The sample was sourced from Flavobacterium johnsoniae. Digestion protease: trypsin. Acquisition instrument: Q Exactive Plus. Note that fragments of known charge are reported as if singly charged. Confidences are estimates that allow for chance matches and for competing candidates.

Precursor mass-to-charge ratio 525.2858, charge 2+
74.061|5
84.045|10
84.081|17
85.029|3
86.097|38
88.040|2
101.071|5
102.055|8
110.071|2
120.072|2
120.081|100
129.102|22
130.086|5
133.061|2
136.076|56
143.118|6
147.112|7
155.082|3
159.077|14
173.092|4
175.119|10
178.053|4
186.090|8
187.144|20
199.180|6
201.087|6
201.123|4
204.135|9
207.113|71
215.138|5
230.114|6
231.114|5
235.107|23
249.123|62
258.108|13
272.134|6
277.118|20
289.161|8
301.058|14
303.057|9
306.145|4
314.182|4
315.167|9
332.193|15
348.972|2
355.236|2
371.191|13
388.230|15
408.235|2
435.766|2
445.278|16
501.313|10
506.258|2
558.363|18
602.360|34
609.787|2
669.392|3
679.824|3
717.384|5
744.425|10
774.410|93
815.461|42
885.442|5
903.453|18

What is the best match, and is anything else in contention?
AYAE[Carbamidomethyl]LLQGK
Est. probability: 90%

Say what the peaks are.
{"84.045": "immonium Q-17", "84.081": "immonium K-17", "86.097": "immonium L/I", "101.071": "immonium Q", "129.102": "y1-18", "130.086": "y1-17", "136.076": "immonium Y", "147.112": "y1", "204.135": "y2", "207.113": "a2", "235.107": "b2", "306.145": "b3", "314.182": "y3-18", "315.167": "y3-17", "332.193": "y3", "355.236": "int LLQ", "371.191": "int AE[Carbamidomethyl]L", "408.235": "y7^2", "445.278": "y4", "558.363": "y5", "744.425": "y6", "815.461": "y7", "885.442": "b8-18", "903.453": "b8"}

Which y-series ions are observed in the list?
y1, y2, y3, y4, y5, y6 and y7.

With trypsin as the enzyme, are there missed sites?
Count: 0.